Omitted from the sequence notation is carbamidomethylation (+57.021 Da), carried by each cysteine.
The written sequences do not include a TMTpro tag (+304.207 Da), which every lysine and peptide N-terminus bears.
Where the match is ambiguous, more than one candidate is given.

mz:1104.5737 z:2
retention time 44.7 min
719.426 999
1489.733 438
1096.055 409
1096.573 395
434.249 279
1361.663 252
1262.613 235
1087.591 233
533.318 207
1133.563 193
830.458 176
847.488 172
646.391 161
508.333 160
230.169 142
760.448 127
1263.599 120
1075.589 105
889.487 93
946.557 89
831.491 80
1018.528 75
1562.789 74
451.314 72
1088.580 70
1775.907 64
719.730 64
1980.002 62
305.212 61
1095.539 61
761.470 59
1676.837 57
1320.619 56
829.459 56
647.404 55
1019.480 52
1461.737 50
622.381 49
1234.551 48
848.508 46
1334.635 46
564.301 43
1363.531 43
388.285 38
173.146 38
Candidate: EVLNEEDEVQPNGK
Estimated confidence: 0.99
Modified residues: only the fixed ones
Molecular formula: C82[13C]14H156N20[15N]4O34
Theoretical neutral mass: 2207.1567 Da
Precursor error: -10.8 ppm
Share of listed intensity explained: 67%
Backbone bonds with an ion: 13 of 13
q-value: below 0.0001
Taxon: Homo sapiens
What each peak is:
whole tag	305.212
b(1)	434.249
y(1)	451.314
y(2)	508.333
b(2)	533.318
y(3)	622.381
y(4)	719.426
b(4)	760.448
y(5)-NH3	830.458
y(5)	847.488
b(5)	889.487
y(6)	946.557
b(6)	1018.528
y(7)	1075.589
precursor-NH3²⁺	1096.055
b(7)	1133.563
b(8)	1262.613
b(9)	1361.663
b(10)	1489.733
y(11)	1562.789

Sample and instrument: Organisms in this study: Homo sapiens and Bos taurus. Tryptic digests labelled with TMTpro, quenched/treated with Tris, hydroxylamine or methylamine (or methanol, ammonium hydroxide for protein mix, 3 h); channels pooled and phosphopeptides enriched with magnetic Zr IMAC beads; LC-MS/MS on Orbitrap Ascend. Experimental condition: strain: Expi293; material: cell line tryptic peptides; treatment: Tris quench. Digestion: trypsin. Mass spectrometer: Orbitrap Ascend. Fragmentation method: HCD.